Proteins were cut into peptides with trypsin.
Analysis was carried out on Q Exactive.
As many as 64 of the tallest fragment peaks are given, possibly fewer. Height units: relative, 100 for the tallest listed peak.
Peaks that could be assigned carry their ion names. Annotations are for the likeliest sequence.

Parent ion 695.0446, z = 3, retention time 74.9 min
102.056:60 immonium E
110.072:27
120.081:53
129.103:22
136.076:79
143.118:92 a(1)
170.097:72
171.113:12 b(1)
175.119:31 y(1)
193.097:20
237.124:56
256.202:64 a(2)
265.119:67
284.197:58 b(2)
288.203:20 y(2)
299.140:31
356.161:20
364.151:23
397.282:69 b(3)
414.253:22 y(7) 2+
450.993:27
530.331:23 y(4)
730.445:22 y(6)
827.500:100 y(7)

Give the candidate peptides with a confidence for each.
  [Carbamidomethyl]-ILLMNLNEEEPTVLELR | strong

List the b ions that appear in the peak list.
b1, b2 and b3.

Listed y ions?
y1, y2, y4, y6 and y7.

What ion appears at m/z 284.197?
The identity of the m/z 284.197 peak is b(2): the first 2 residues (IL), charge 1+.